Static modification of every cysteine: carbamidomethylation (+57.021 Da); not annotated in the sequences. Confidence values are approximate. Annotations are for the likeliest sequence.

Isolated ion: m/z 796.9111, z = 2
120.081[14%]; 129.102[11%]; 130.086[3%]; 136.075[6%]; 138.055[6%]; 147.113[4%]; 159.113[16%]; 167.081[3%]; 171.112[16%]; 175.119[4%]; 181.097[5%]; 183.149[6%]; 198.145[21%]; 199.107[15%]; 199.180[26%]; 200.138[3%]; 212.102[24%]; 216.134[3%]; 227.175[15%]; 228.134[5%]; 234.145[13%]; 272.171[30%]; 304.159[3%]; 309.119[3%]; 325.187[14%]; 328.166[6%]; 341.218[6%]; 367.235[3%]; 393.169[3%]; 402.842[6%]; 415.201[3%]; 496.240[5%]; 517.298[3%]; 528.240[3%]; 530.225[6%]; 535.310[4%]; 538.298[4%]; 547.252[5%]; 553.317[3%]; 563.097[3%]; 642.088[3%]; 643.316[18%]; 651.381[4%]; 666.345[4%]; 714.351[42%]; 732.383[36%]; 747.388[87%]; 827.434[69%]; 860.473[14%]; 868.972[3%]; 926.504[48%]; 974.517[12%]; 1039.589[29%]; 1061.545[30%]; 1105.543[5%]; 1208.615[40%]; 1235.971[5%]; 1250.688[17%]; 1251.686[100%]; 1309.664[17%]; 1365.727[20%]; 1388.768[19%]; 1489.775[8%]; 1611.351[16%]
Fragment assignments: 147.11 y1 +K, 234.15 y2 +S, 535.31 y5 +STI, 747.39 y7 +PD, 860.47 y8 +L, 974.52 y9 +N, 1061.55 y10 +S, 1208.62 y11 +F, 1309.66 y12 +T, 129.10 y1-H2O, 130.09 y1-NH3, 216.13 y2-H2O, 517.30 y5-H2O, 159.11 a2, 325.19 internal-NLP, 547.25 internal-PTFSN, 120.08 immonium F
Hits:
* SVPTFSNLPDSTISK (prob. 0.99)
Formula: C70H113N17O25
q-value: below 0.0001
Protein match: cGMP-dependent protein kinase (A0A3Q0KI04)
Location: 254-268
Probably mixed in: LINPNLVIANQEPR [z=2] - 175.12 y1, 227.18 b2, 272.17 y2, 341.22 b3, 643.32 y5, 714.35 y6, 827.43 y7, 926.50 y8, 1039.59 y9, 1250.69 y11

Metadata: This one is from Schistosoma mansoni. Sample conditions: material: esophageal fragment of adult worm; time: adult, 45 days after mouse infection. The digesting enzyme was trypsin. MS instrument: Q Exactive HF.